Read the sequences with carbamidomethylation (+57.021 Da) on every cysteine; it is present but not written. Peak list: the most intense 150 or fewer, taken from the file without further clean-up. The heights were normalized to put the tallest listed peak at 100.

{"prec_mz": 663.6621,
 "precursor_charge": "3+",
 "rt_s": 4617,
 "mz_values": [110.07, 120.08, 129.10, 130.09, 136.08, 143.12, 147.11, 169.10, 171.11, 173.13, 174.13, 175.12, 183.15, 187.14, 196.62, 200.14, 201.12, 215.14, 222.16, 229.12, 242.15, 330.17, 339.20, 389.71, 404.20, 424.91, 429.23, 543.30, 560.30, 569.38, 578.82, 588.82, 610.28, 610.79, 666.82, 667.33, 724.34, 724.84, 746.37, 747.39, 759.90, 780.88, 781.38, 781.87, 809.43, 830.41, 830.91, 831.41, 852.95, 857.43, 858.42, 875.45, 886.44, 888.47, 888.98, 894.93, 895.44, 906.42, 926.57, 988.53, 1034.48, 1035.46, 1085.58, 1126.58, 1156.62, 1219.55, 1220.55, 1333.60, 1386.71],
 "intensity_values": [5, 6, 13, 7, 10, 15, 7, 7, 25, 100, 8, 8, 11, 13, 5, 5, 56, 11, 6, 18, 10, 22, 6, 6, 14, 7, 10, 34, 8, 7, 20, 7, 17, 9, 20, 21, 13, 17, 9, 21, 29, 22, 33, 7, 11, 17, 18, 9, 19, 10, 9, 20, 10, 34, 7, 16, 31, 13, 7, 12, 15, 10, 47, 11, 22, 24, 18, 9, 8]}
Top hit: SLEVLDIGQQCWRPCK
Confidence: 99%
Other contenders: none
Chemical formula: C85H137N25O26S2
Matched intensity: 53%
Bond coverage: 12 of 15
Precursor neutral mass: 1987.964 Da
Order taken from the database: S1-L2, G8-Q9, P14-C15
Fragment matches: 173.13 -> a2 | 201.12 -> b2 | 781.38 -> y12(2+) isotope | 895.44 -> y14(2+) isotope | 1219.55 -> y9 | 780.88 -> y12(2+) | 330.17 -> b3 | 667.33 -> y10(2+) isotope | 666.82 -> y10(2+) | 830.91 -> y13(2+) isotope | 1220.55 -> y9 isotope | 724.84 -> y11(2+) isotope | 610.28 -> y9(2+) | 830.41 -> y13(2+) | 894.93 -> y14(2+) | 1034.48 -> y7 | 404.20 -> y3 | 129.10 -> y1-H2O | 906.42 -> y6 | 724.34 -> y11(2+) | 809.43 -> b8-H2O | 886.44 -> y14-NH3(2+) | 429.23 -> b4 | 746.37 -> y5 | 831.41 -> y13(2+) 2nd isotope | 610.79 -> y9(2+) isotope | 560.30 -> y4 | 174.13 -> a2 isotope | 130.09 -> y1-NH3 | 147.11 -> y1
Apparently also in the isolation window: AVAPIQSLLGDDK, charge 2, m/z 663.87; its peaks: 171.11 -> b2 | 242.15 -> b3 | 339.20 -> b4 | 747.39 -> y7 | 875.45 -> y8 | 988.53 -> y9 | 1085.58 -> y10 | 1156.62 -> y11

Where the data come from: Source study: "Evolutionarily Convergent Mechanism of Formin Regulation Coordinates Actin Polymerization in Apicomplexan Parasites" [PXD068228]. The sample under study is from Toxoplasma gondii ME49. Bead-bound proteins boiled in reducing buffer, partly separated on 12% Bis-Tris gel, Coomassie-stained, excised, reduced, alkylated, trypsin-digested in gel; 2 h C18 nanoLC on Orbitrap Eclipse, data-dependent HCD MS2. Recorded for this sample: strain: ME49; extract: in-gel tryptic digest. Digestion protease: trypsin. What were the spectra measured on? Orbitrap Eclipse.